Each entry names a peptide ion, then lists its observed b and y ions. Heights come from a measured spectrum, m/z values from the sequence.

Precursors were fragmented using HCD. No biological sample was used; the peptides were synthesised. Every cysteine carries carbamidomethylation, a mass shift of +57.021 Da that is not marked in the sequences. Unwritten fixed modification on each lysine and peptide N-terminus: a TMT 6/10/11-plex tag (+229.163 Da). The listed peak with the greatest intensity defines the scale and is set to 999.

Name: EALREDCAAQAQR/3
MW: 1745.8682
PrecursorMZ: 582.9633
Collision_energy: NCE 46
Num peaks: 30
175.119 999 y1
287.159 20 y5++
303.178 130 y2
350.221 170 b4++
359.213 549 b1
374.215 250 y3
414.742 70 b5++
430.250 919 b2
472.256 979 b6++
502.273 200 y4
543.334 549 b3
552.271 450 b7++
573.310 450 y5
587.790 400 b8++
602.778 30 y10++
623.308 310 b9++
644.347 360 y6
659.320 20 y11++
687.338 220 b10++
694.839 80 y12++
722.856 20 b11++
786.885 40 b12++
804.378 500 y7
919.405 200 y8
943.505 50 b6
1048.448 220 y9
1103.535 40 b7
1174.572 30 b8
1245.609 60 b9
1373.668 20 b10

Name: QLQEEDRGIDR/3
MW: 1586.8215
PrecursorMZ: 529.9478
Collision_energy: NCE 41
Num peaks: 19
175.119 999 y1
290.146 90 y2
308.680 470 y5++
358.229 749 b1
366.193 340 y6++
403.230 60 y3
430.715 130 y7++
460.251 410 y4
471.313 490 b2
495.236 20 y8++
559.265 40 y9++
564.796 80 b7++
593.307 60 b8++
599.371 250 b3
615.807 170 y10++
649.849 50 b9++
707.362 330 b10++
728.414 190 b4
857.457 90 b5

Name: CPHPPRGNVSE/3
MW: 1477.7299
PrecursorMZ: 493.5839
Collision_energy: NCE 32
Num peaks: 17
148.060 463 y1
235.092 443 y2
312.660 608 b3++
361.186 31 b4++
379.693 10 y7++
390.201 443 b1
428.220 999 y8++
487.254 103 b2
487.763 41 b6++
545.275 21 y10++
573.295 515 b8++
622.830 659 b9++
624.313 917 b3
661.326 41 y6
666.346 309 b10++
758.379 381 y7
855.432 865 y8

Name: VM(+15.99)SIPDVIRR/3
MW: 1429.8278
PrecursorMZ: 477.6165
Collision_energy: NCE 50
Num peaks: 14
175.119 999 y1
222.656 40 y3++
272.190 380 y4++
329.239 899 b1
329.703 20 y5++
331.220 40 y2
378.230 210 y6++
434.772 30 y7++
444.304 60 y3
476.274 220 b2
543.373 60 y4
563.306 70 b3
658.399 40 y5
755.452 70 y6

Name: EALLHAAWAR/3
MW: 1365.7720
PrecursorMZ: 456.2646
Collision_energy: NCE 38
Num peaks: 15
175.119 200 y1
246.156 60 y2
356.188 130 y6++
359.213 180 b1
397.242 90 b5++
430.250 689 b2
432.235 90 y3
432.761 40 b6++
468.279 20 b7++
503.272 360 y4
543.334 999 b3
574.310 689 y5
656.418 549 b4
711.369 170 y6
824.453 30 y7

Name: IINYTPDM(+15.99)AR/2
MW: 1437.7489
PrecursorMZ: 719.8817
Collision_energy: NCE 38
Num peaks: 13
175.119 478 y1
246.156 183 y2
343.254 999 b1
393.191 183 y3
456.338 464 b2
570.381 549 b3
605.271 42 y5
706.319 28 y6
733.445 450 b4
834.492 450 b5
983.425 28 y8
1046.572 281 b7
1096.509 28 y9

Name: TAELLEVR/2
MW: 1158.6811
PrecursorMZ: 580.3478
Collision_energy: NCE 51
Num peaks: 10
175.119 669 y1
274.187 480 y2
331.218 210 b1
402.255 270 b2
516.314 20 y4
531.298 999 b3
629.398 50 y5
644.382 290 b4
757.466 40 b5
829.478 10 y7